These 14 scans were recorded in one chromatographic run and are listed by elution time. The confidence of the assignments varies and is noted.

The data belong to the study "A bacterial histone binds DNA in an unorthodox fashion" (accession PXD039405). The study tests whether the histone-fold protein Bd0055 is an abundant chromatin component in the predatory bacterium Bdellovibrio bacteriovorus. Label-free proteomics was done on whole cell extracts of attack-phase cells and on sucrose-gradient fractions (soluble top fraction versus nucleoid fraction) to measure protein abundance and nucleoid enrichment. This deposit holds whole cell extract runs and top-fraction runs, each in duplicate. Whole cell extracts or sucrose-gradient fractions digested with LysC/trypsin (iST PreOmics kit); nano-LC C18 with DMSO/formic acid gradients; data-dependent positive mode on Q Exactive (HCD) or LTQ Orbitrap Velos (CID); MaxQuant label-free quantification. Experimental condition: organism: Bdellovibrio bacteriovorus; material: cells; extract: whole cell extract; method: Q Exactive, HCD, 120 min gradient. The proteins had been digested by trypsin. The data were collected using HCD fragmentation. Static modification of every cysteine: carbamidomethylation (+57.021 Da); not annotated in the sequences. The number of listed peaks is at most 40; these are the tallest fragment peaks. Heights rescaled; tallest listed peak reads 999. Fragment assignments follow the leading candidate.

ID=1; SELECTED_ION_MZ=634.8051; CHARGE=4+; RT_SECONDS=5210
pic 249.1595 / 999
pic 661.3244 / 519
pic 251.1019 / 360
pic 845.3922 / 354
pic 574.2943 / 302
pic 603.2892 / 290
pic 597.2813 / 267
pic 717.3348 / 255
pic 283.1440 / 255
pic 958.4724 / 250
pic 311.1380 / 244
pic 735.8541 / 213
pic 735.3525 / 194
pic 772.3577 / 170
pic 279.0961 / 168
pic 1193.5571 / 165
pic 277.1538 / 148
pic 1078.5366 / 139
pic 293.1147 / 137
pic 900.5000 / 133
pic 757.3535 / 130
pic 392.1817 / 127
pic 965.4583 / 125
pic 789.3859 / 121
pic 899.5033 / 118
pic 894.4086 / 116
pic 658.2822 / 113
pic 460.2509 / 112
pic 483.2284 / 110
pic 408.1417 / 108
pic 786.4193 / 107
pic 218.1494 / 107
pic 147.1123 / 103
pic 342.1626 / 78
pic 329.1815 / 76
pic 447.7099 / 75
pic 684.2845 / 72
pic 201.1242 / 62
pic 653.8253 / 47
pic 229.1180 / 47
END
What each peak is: 147.1123 y1+ +K; 218.1494 y2+ +A; 460.2509 y4+ +NQ; 574.2943 y5+ +N; 661.3244 y6+ +S; 789.3859 y7+ +Q; 277.1538 b2+ +YI; 392.1817 b3+ +D; 684.2845 b5+ +YE; 735.3525 b12++; 201.1242 y2-NH3+; 329.1815 y3-NH3+; 772.3577 y7-NH3+; 249.1595 a2+; 229.1180 internal-ID; 251.1019 internal-DY-CO; 279.0961 internal-DY; 293.1147 internal-YE; 408.1417 internal-DYE; 735.8541 b12++ isotope
Leading candidate: YIDYELHVHALDYNQSNNQAK picked at isotope +1 0.99
Modifications: none
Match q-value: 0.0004

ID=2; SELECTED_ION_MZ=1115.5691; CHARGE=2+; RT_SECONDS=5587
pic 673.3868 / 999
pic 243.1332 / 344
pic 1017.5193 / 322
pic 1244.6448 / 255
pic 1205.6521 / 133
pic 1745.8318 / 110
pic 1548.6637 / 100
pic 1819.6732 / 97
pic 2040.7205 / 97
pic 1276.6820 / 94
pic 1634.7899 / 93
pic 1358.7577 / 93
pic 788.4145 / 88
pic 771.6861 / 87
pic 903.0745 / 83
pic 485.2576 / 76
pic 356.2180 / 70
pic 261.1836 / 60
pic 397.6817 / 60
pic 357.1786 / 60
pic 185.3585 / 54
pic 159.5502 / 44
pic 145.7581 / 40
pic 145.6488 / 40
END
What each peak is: 673.3868 y6+; 788.4145 y7+ +D; 1017.5193 y10+ +ASA; 1244.6448 y12+ +NI; 243.1332 b2+ +IE; 356.2180 b3+ +I; 357.1786 internal-IQD
Leading candidate: IEIQDDGTINIASADPEATKK picked at isotope +1 0.90
Modifications: none
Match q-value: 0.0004

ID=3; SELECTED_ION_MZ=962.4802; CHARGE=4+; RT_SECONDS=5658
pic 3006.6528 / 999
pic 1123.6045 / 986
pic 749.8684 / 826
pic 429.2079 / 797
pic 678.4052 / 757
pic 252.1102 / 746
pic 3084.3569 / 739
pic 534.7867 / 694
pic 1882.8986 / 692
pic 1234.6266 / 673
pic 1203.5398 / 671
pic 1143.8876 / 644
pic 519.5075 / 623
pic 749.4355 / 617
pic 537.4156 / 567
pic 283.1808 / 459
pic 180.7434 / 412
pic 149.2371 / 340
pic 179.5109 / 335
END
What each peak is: 678.4052 y6+; 749.4355 y7+ +A; 252.1102 b2+ +HN; 534.7867 b10++; 749.8684 b14++
Leading candidate: HNVIEIPAHGAPFDPSVHEALSSEATDQM(ox)APGHIVR picked at isotope +1 0.55

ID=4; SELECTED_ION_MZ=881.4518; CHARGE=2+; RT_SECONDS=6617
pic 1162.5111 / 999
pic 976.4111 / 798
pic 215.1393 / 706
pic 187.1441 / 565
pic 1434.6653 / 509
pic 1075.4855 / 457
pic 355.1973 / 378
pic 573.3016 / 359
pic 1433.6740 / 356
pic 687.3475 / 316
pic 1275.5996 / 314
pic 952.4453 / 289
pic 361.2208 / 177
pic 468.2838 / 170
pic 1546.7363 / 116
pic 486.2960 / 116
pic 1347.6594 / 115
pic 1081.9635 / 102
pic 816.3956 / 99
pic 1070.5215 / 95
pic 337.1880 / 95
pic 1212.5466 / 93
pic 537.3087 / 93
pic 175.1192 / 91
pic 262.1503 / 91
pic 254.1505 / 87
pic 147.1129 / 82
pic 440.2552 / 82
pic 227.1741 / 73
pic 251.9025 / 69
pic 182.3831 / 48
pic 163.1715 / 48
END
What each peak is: 175.1192 y1+ +R; 262.1503 y2+ +S; 361.2208 y3+ +V; 573.3016 y5+ +PD; 687.3475 y6+ +N; 816.3956 y7+ +E; 976.4111 y8+ +C; 1075.4855 y9+ +V; 1162.5111 y10+ +S; 1275.5996 y11+ +L; 1433.6740 y13+ +SA; 1546.7363 y14+ +I; 215.1393 b2+ +TL; 486.2960 b5+ +ISA; 468.2838 b5-H2O+; 187.1441 a2+; 227.1741 internal-LI; 1434.6653 y13+ isotope
Leading candidate: TLISALSVCENPDVSR picked at isotope +1 0.99
Modifications: only the fixed ones
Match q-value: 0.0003

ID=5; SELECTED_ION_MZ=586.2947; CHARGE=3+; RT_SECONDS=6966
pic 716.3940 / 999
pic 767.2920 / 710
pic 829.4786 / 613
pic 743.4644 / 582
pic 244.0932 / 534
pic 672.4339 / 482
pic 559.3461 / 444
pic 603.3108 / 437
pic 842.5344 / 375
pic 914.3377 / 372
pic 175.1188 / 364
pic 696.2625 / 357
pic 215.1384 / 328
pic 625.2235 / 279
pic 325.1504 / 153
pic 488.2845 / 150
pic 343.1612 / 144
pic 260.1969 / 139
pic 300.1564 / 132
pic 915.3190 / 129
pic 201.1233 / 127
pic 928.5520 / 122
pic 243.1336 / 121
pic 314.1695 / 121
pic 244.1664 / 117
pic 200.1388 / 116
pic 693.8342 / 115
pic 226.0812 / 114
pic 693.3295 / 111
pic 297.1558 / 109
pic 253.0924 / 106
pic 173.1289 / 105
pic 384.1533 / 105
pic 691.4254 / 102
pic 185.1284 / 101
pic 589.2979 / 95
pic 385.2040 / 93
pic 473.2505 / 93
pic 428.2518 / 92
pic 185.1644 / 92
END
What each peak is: 260.1969 y2+ +LK; 559.3461 y5+ +AEV; 672.4339 y6+ +L; 743.4644 y7+ +A; 842.5344 y8+ +V; 253.0924 b2+ +DH; 625.2235 b5+ +ENE; 696.2625 b6+ +A; 767.2920 b7+ +A; 384.1533 b7++; 914.3377 b8+ +M(ox); 300.1564 internal-AEV; 314.1695 internal-LAE
Leading candidate: DHENEAAM(ox)VALAEVLK picked at isotope +1 0.99
Modifications: oxidation on M8
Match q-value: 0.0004

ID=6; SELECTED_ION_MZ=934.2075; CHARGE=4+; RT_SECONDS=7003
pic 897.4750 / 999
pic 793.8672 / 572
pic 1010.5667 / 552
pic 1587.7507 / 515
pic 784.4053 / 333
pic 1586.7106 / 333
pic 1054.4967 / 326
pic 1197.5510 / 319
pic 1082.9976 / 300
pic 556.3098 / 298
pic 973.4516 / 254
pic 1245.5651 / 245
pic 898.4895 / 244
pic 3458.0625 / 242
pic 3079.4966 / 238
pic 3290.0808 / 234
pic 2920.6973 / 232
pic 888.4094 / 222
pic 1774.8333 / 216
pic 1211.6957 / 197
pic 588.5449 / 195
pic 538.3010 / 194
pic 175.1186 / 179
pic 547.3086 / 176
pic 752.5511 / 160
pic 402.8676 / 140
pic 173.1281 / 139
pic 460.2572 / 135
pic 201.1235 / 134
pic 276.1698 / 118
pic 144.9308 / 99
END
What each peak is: 175.1186 y1+ +R; 1197.5510 y11+; 1586.7106 y14+ +PYE; 793.8672 y14++; 1774.8333 y16+ +ST; 1054.4967 y19++ +YGI; 1082.9976 y20++ +G; 3079.4966 y28+; 556.3098 b5+; 784.4053 b7+ +PM; 897.4750 b8+ +L; 1010.5667 b9+ +I; 538.3010 b5-H2O+; 547.3086 b10-H2O++; 173.1281 internal-TV-CO; 201.1235 internal-TV
Leading candidate: KGQELPMLITVQNN(deam)GYGISTPYEGQHGETNIADR picked at isotope +2 0.70 / KGQELPMLITVQN(deam)NGYGISTPYEGQHGETNIADR picked at isotope +2 0.10

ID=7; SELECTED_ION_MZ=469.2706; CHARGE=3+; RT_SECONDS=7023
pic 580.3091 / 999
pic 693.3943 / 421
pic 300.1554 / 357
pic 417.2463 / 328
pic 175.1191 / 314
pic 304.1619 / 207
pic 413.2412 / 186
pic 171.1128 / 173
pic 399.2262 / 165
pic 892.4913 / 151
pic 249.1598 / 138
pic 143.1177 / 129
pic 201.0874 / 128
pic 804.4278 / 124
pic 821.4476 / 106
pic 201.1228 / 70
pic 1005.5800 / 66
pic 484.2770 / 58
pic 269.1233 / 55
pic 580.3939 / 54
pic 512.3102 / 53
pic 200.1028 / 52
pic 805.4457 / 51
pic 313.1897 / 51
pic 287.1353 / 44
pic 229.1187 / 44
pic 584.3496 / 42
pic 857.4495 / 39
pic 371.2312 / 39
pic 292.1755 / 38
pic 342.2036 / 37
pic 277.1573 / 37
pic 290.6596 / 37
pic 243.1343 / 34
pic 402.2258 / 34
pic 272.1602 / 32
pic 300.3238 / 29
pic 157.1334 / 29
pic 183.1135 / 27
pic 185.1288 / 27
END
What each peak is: 175.1191 y1+ +R; 304.1619 y2+ +E; 417.2463 y3+ +I; 580.3091 y4+ +Y; 290.6596 y4++; 693.3943 y5+ +I; 821.4476 y6+ +Q; 892.4913 y7+ +A; 1005.5800 y8+ +L; 171.1128 b2+ +VA; 300.1554 b3+ +E; 399.2262 b4+ +V; 512.3102 b5+ +L; 287.1353 y2-NH3+; 804.4278 y6-NH3+; 402.2258 y6-H2O++; 143.1177 a2+; 272.1602 a3+; 371.2312 a4+; 157.1334 internal-LA-CO; 185.1288 internal-LA; 200.1028 internal-AQ; 201.0874 internal-AE; 201.1228 internal-EV-CO; 229.1187 internal-EV; 243.1343 internal-IE; 249.1598 internal-IY-CO; 277.1573 internal-IY; 313.1897 internal-LAQ; 342.2036 internal-EVL; 413.2412 internal-AEVL
Leading candidate: VAEVLAQIYIER picked at isotope +2 0.99
Modifications: none
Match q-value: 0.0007

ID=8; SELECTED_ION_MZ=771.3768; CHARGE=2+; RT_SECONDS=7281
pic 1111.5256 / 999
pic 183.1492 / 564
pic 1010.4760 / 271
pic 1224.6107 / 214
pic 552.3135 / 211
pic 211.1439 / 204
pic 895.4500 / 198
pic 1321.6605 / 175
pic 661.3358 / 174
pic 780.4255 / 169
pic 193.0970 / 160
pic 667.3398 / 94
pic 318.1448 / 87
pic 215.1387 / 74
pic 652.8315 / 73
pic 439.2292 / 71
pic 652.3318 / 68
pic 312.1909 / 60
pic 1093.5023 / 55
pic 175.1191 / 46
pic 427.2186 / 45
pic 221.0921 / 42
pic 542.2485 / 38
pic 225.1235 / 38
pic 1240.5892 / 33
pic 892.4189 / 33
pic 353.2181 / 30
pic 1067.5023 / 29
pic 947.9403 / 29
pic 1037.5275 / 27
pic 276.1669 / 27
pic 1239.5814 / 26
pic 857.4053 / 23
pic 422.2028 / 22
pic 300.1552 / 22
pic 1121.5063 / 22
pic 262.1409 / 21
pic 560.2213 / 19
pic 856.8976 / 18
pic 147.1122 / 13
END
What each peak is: 175.1191 y1+ +R; 276.1669 y2+ +T; 439.2292 y3+ +Y; 552.3135 y4+ +I; 667.3398 y5+ +D; 780.4255 y6+ +L; 895.4500 y7+ +D; 1010.4760 y8+ +D; 1111.5256 y9+ +T; 1224.6107 y10+ +I; 1321.6605 y11+ +P; 661.3358 y11++; 221.0921 b2+ +GY; 318.1448 b3+ +P; 422.2028 y3-NH3+; 652.3318 y11-H2O++; 857.4053 b8-H2O+; 193.0970 a2+; 183.1492 internal-PI-CO; 211.1439 internal-PI; 215.1387 internal-IT; 312.1909 internal-PIT; 427.2186 internal-PITD; 542.2485 internal-PITDD; 652.8315 y11-H2O++ isotope
Leading candidate: GYPITDDLDIYTR 0.99
Modifications: none
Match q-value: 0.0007

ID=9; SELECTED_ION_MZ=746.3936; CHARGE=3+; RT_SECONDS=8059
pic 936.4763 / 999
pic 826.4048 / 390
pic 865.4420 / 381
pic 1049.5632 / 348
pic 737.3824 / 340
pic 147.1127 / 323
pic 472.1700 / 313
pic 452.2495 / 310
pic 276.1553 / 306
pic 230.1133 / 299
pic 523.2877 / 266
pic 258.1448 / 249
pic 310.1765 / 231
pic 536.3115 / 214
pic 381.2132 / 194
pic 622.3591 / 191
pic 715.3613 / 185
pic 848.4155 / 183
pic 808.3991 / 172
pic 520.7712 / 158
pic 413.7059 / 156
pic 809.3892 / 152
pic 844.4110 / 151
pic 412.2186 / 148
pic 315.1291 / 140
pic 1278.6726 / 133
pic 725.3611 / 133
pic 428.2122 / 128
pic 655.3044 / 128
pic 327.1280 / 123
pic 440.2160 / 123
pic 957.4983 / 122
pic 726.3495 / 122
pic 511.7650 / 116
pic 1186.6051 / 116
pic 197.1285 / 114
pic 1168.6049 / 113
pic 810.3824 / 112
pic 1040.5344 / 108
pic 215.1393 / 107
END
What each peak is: 147.1127 y1+ +K; 310.1765 y2+ +Y; 381.2132 y3+ +A; 452.2495 y4+ +A; 523.2877 y5+ +A; 622.3591 y6+ +V; 737.3824 y7+ +D; 865.4420 y8+ +Q; 936.4763 y9+ +A; 1049.5632 y10+ +I; 1278.6726 y12+ +TQ; 844.4110 b9+; 957.4983 b10+ +I; 1186.6051 b12+ +TQ; 848.4155 y8-NH3+; 327.1280 b4-NH3+; 440.2160 b5-NH3+; 655.3044 b7-NH3+; 725.3611 b8-H2O+; 826.4048 b9-H2O+; 1040.5344 b11-H2O+; 1168.6049 b12-H2O+; 197.1285 internal-TI-H2O; 215.1393 internal-TI; 230.1133 internal-TQ; 315.1291 internal-AQD; 428.2122 internal-IAQD
Leading candidate: QGTGINTATITQIAQDVAAAYK picked at isotope +2 0.99
Modifications: none
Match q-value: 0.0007

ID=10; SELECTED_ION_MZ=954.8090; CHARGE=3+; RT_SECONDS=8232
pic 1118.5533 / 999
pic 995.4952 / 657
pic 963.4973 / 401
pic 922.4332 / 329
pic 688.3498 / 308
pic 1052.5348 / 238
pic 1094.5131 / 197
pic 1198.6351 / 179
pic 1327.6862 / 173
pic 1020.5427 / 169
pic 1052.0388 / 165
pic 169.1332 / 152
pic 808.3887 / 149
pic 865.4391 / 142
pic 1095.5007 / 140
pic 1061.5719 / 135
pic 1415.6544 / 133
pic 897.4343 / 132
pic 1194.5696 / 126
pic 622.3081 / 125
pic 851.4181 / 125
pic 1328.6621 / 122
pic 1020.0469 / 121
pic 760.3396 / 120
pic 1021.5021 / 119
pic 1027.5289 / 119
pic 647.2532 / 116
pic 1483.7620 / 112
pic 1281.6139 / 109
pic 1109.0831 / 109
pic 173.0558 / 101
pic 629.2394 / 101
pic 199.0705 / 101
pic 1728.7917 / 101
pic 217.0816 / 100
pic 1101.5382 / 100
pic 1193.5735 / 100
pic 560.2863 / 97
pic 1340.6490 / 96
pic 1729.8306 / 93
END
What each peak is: 1061.5719 y9+; 1198.6351 y10+ +H; 1327.6862 y11+ +E; 1483.7620 y13+ +GV; 897.4343 y15++ +YM(ox); 995.4952 y17++ +PV; 1052.0388 y18++ +L; 647.2532 b6+; 760.3396 b7+ +L; 865.4391 y15-CH4SO++; 963.4973 y17-CH4SO++; 629.2394 b6-H2O+; 1052.5348 y18++ isotope
Leading candidate: DDSESLLLPVYM(ox)GVEHNAASW(diox)LVLR 0.35

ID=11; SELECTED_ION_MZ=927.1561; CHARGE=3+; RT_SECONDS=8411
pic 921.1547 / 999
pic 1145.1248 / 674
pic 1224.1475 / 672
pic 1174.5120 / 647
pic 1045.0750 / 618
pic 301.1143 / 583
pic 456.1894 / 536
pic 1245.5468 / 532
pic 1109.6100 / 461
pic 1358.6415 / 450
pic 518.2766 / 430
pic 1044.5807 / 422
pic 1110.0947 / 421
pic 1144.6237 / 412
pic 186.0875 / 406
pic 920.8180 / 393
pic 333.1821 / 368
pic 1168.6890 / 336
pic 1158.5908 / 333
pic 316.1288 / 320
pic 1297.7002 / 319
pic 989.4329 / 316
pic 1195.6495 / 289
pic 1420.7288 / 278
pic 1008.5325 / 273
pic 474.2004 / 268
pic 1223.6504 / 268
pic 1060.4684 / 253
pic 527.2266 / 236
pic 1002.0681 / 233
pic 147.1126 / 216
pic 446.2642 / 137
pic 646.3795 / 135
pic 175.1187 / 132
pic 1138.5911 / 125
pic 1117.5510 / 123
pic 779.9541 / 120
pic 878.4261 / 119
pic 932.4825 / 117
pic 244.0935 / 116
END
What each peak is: 147.1126 y1+ +K; 333.1821 y3+ +GE; 446.2642 y4+ +L; 646.3795 y6+ +SL; 1168.6890 y11+; 1044.5807 y19++; 1144.6237 y21++ +AE; 186.0875 b2+ +QG; 1223.6504 b23++; 316.1288 b3-NH3+; 474.2004 b5-NH3+; 1158.5908 b22-NH3++; 920.8180 precursor-H2O+++; 921.1547 precursor-NH3+++; 1045.0750 y19++ isotope; 1145.1248 y21++ isotope; 1224.1475 b23++ isotope
Leading candidate: QGFGTAESFMALVRDPALIQSLLGEK picked at isotope +1 0.85
Modifications: none
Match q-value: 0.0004

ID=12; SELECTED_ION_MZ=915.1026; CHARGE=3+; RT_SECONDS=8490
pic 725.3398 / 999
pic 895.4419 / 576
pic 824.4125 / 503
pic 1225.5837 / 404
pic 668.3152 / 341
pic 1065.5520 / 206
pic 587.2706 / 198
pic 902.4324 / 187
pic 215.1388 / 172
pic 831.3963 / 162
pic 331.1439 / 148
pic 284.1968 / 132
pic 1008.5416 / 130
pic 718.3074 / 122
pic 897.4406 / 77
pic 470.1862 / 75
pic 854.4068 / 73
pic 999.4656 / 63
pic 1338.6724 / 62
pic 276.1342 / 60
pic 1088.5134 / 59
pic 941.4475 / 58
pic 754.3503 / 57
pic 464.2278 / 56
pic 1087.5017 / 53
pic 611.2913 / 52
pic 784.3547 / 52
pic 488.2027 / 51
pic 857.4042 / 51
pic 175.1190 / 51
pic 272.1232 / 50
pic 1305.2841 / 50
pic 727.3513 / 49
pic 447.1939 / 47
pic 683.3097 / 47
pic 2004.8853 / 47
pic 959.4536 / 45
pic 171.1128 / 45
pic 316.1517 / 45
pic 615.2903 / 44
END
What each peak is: 175.1190 y1+ +R; 464.2278 y4+ +ASM; 611.2913 y5+ +F; 668.3152 y6+ +G; 725.3398 y7+ +G; 824.4125 y8+ +V; 895.4419 y9+ +A; 1008.5416 y10+ +L; 1065.5520 y11+ +G; 1225.5837 y12+ +C; 1338.6724 y13+ +I; 272.1232 b3+ +DGV; 488.2027 b5+ +TD; 587.2706 b6+ +V; 718.3074 b7+ +M; 831.3963 b8+ +L; 902.4324 b9+ +A; 959.4536 b10+ +G; 1087.5017 b12+ +GA; 447.1939 y4-NH3+; 470.1862 b5-H2O+; 941.4475 b10-H2O+; 171.1128 internal-GL; 215.1388 internal-TI; 276.1342 internal-GFA; 284.1968 internal-LAV; 316.1517 internal-VTD; 331.1439 internal-ICG; 1088.5134 b12+ isotope
Leading candidate: DGVTDVMLAGGAESTICGLAVGGFASMR picked at isotope +1 0.99
Modifications: only the fixed ones
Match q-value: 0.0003

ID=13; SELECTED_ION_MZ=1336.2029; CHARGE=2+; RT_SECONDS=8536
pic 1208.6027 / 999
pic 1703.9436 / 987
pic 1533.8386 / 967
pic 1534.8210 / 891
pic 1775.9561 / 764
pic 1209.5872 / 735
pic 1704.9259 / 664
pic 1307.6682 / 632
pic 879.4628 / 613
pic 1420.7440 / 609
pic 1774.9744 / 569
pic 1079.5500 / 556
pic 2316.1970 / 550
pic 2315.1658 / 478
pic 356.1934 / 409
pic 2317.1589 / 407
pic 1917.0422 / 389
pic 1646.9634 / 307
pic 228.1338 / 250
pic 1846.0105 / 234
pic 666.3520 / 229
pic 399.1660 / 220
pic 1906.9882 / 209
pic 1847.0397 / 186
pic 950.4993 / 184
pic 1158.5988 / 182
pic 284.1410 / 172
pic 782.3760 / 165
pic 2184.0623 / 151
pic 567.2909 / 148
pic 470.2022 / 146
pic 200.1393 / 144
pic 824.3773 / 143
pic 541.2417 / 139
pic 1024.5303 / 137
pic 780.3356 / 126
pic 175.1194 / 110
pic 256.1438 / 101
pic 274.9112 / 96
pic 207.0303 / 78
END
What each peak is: 175.1194 y1+ +R; 567.2909 y4+ +QTY; 666.3520 y5+ +V; 879.4628 y8+ +GGV; 950.4993 y9+ +A; 1079.5500 y10+ +E; 1208.6027 y11+ +E; 1307.6682 y12+ +V; 1420.7440 y13+ +L; 1533.8386 y14+ +L; 1703.9436 y16+ +GI; 1774.9744 y17+ +A; 1846.0105 y18+ +A; 1917.0422 y19+ +A; 2315.1658 y22+ +PWD; 228.1338 b2+ +NI; 356.1934 b3+ +Q; 2316.1970 b23-NH3+; 200.1393 a2+; 256.1438 internal-PW-CO; 284.1410 internal-PW; 399.1660 internal-PWD; 470.2022 internal-PWDA; 541.2417 internal-PWDAA
Leading candidate: NIQPWDAAAGILLVEEAGGVVQTYR picked at isotope +1 0.99
Modifications: none
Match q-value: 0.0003

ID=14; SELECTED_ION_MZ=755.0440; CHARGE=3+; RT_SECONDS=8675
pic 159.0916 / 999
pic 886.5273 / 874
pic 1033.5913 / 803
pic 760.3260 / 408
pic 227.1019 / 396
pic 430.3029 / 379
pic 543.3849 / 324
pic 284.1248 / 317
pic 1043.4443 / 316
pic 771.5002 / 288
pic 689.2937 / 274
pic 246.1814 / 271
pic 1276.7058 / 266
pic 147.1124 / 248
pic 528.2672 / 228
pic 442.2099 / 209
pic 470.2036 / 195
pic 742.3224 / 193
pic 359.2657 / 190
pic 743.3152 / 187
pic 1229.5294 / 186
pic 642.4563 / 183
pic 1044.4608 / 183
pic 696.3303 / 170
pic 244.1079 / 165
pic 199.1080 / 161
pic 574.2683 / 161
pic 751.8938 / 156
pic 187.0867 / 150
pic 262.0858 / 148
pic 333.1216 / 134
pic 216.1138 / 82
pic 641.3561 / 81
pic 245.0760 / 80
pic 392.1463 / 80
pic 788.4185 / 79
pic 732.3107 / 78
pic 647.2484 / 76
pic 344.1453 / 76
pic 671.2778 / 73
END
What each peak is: 147.1124 y1+ +K; 246.1814 y2+ +V; 359.2657 y3+ +L; 430.3029 y4+ +A; 543.3849 y5+ +L; 642.4563 y6+ +V; 771.5002 y7+ +E; 886.5273 y8+ +D; 1033.5913 y9+ +F; 1276.7058 y11+ +GW; 751.8938 y13++ +PE; 574.2683 b6+; 689.2937 b7+ +D; 760.3260 b8+ +A; 1043.4443 b11+ +PEG; 1229.5294 b12+ +W; 671.2778 b7-H2O+; 696.3303 b8-CH4SO+; 742.3224 b8-H2O+; 743.3152 b8-NH3+; 199.1080 internal-PE-CO; 216.1138 internal-GW-CO; 227.1019 internal-PE; 244.1079 internal-GW; 245.0760 internal-DE; 262.0858 internal-GGM(ox); 284.1248 internal-DAP; 333.1216 internal-GGM(ox)A; 344.1453 internal-DEV; 392.1463 internal-FDE; 470.2036 internal-PEGW; 159.0916 imm W
Leading candidate: IGGM(ox)AQDAPEGWFDEVLALVK picked at isotope +1 0.99
Modifications: oxidation on M4
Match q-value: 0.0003